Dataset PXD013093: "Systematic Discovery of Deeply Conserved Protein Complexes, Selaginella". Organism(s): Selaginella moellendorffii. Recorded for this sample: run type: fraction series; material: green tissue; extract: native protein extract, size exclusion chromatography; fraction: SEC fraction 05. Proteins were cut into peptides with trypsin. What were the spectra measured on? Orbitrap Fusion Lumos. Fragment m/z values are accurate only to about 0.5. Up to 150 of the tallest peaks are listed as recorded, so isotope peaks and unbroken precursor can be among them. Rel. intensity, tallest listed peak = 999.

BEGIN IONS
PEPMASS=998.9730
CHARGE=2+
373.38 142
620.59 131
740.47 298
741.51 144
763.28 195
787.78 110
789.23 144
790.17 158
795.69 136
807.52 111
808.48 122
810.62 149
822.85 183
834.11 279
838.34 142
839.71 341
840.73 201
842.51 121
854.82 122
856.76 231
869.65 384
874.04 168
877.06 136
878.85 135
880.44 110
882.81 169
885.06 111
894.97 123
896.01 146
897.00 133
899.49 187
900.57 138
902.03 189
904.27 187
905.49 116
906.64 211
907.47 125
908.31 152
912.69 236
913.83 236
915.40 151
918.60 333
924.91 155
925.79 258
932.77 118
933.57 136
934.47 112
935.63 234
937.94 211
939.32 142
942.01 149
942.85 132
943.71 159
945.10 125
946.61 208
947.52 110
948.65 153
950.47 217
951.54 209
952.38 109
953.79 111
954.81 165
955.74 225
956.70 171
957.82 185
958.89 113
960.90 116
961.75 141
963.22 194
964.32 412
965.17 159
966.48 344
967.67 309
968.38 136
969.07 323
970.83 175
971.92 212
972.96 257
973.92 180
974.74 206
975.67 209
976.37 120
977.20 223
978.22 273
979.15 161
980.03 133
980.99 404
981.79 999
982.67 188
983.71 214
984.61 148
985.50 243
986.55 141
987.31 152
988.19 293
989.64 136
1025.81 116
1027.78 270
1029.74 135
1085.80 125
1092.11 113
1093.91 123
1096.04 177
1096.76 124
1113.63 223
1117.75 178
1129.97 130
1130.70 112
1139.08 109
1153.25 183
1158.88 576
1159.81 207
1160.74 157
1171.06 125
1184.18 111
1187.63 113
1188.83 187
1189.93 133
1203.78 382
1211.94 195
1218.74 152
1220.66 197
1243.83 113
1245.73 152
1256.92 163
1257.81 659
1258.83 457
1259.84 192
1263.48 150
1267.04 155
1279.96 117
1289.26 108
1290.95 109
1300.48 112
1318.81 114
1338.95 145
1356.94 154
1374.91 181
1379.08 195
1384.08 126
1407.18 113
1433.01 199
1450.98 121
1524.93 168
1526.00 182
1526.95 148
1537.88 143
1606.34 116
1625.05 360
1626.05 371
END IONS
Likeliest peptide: DELDPAVVMDDPVEVPEK (0.90)
PTMs: none
Chemical formula: C86H137N19O33S
Calculated mass: 1995.9347 Da
Precursor mass error: -1.6 ppm
Cleavages seen: 8 of 17
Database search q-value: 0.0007
Source protein: Uncharacterized protein (SELMODRAFT_443333, D8S0I6)
Protein positions: 1774-1791
Protein's organism: Selaginella moellendorffii
Order not shown by the fragments: D1-D4, P5-A6, D11-E14, P16-K18
Assignments: 373.38 y3, 839.71 b8, 840.73 b8 M+1, 912.69 y8, 1027.78 y9, 1085.80 b10, 1158.88 y10, 1159.81 y10 M+1, 1257.81 y11, 1258.83 y11 M+1, 1338.95 y12-H2O, 1356.94 y12, 1524.93 y14, 1526.00 b14, 1526.95 b14 M+1, 1625.05 b15, 1626.05 b15 M+1